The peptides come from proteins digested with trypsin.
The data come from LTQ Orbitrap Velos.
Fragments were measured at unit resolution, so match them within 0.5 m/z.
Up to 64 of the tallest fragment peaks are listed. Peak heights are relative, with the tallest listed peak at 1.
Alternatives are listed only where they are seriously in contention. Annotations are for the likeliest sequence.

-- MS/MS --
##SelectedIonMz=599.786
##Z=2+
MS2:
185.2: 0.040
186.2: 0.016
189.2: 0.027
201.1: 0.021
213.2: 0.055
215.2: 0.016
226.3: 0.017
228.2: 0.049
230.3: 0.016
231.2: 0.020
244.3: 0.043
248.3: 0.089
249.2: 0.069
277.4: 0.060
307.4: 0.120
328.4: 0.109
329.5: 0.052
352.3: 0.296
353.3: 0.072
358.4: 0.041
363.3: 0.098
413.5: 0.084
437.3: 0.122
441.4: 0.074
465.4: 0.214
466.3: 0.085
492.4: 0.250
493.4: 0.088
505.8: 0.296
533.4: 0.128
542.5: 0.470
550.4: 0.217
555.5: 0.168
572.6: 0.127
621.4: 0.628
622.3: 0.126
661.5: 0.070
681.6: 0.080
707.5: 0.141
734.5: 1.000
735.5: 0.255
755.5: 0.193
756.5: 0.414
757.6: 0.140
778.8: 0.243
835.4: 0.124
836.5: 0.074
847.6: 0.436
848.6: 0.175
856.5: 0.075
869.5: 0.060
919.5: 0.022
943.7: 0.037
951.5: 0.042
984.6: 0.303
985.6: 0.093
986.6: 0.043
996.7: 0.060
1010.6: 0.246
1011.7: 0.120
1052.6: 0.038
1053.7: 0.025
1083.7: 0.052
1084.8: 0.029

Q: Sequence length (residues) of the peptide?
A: 10 amino acid residues.

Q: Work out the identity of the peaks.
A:
248.3  y2
363.3  y3
492.4  y4
621.4  y5
734.5  y6
847.6  y7
1010.6  y8
505.8  y8++
189.2  b2
352.3  b3
465.4  b4
707.5  b6
836.5  b7
951.5  b8
1052.6  b9
230.3  y2-H2O
437.3  a4
550.4  a5
353.3  b3 isotope
466.3  b4 isotope
493.4  y4 isotope
622.3  y5 isotope
735.5  y6 isotope
848.6  y7 isotope
1011.7  y8 isotope
1053.7  b9 isotope

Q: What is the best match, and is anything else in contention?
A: GMYLLEEDTK - very strong, 99%

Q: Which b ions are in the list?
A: b2, b3, b4, b6, b7, b8 and b9.

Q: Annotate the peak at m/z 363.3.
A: m/z 363.3 corresponds to y3, i.e. the last 3 residues (DTK), charge 1+.

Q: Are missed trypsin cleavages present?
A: Zero.